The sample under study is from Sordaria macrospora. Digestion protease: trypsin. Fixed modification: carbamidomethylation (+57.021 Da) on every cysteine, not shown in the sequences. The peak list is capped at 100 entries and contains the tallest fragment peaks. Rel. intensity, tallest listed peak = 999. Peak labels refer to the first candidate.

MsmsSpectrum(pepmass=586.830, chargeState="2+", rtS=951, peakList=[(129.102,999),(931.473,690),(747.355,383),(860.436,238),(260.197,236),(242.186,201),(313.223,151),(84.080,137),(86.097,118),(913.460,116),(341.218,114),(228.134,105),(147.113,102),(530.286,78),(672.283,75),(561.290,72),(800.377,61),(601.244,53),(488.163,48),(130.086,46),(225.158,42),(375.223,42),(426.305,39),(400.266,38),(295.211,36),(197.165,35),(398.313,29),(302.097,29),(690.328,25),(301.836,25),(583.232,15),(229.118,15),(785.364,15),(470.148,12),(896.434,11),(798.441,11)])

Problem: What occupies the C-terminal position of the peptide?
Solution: Lysine [K].

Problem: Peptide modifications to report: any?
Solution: No, there is none to report.

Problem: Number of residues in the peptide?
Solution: It contains 11 residues.

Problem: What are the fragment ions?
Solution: y1 = 147.113; y2 = 260.197; y3 = 375.223; y5 = 561.290; y6 = 690.328; y7 = 747.355; y8 = 860.436; y9 = 931.473; y10^2+ = 530.286; b2 = 242.186; b3 = 313.223; b4 = 426.305; b8 = 798.441; b9 = 913.460; y1-18 = 129.102; y1-17 = 130.086; b2-17 = 225.158; b3-18 = 295.211; b9-17 = 896.434; a4 = 398.313; int DI = 229.118; int GED = 302.097; imm(K-17) = 84.080; imm(L/I) = 86.097

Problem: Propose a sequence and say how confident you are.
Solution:
1. LKAIGEGEDIK (0.99)